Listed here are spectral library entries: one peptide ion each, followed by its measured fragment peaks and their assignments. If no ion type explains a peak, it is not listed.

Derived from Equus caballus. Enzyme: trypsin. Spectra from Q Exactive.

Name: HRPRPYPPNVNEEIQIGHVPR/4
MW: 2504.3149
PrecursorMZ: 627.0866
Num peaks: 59
136.076 3 imm. Y
158.093 2 y1-NH3
167.093 5 internal-GH-CO
175.119 19 y1
195.088 14 internal-GH
197.129 6 internal-VP
209.140 4 internal-HV-CO
214.119 2 internal-NV
214.155 3 internal-IQ-CO
216.098 2 internal-NE-CO
226.083 5 internal-NE-H2O
237.135 5 internal-HV
241.082 3 internal-EE-H2O
242.150 7 internal-IQ
244.093 5 internal-NE
255.144 10 y2-NH3
259.092 3 internal-EE
272.172 43 y2
277.141 11 b2-NH3
294.156 11 internal-GHV
294.169 7 b2
308.172 7 internal-IGH
339.707 3 y6++
354.214 3 y3-NH3
371.240 21 y3
373.136 3 internal-NEE
391.210 2 internal-GHVP
407.240 7 internal-IGHV
507.315 3 internal-RPRP
508.300 32 y4
547.321 2 b4
548.294 2 y5-NH3
565.321 100 y5
678.405 54 y6
785.384 6 b13-NH3++
806.464 38 y7
807.437 5 b6
904.491 3 b7
919.549 15 y8
1048.590 4 y9
1087.593 3 a9
1115.587 29 b9
1186.661 13 a10
1214.656 15 b10
1300.704 3 a11
1311.669 3 b11-NH3
1328.698 21 b11
1429.744 8 a12
1440.710 3 b12-NH3
1457.741 33 b12
1558.790 14 a13
1568.768 2 b13-H2O
1586.784 58 b13
1671.871 7 a14
1681.858 2 b14-H2O
1699.877 8 b14
1799.939 4 a15
1827.929 11 b15
1998.041 5 b17
P(correct): 0.99